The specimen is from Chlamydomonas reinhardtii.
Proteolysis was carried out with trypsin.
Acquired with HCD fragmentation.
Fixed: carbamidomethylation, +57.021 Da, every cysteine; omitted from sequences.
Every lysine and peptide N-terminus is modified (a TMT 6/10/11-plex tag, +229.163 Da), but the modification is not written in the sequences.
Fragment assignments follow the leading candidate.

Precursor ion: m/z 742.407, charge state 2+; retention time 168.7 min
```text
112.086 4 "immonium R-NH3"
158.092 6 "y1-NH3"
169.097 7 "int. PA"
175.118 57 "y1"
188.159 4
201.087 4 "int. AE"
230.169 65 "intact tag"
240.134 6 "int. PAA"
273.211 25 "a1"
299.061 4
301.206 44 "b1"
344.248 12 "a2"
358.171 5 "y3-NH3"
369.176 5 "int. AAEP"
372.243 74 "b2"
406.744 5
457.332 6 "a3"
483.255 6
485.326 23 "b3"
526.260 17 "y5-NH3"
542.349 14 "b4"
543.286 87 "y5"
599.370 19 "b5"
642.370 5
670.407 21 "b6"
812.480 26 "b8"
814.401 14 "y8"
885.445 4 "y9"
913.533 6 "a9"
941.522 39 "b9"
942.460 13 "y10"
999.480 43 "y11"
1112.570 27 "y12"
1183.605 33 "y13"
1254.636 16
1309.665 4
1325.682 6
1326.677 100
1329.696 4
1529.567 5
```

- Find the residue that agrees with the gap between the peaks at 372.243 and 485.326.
  The two peaks differ by 113.083; this matches leucine or isoleucine (L/I), residue mass 113.084.

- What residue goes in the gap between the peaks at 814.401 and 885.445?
  With a residue mass of 71.037, alanine (A) matches the gap of 71.044.

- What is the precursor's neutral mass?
  Neutral mass = 2 × (m/z − 1.00728) = 1482.799 Da.

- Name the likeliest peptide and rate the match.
  AAIGGAAAEPAAER - high

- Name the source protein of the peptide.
  C2H2-type domain-containing protein (CHLRE_03g152150v5, A8J2L0), residues 231 to 244.

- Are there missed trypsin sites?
  None present.

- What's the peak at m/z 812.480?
  The ion b8 gives the peak at m/z 812.480; it corresponds to the first 8 residues (AAIGGAAA), charge 1+.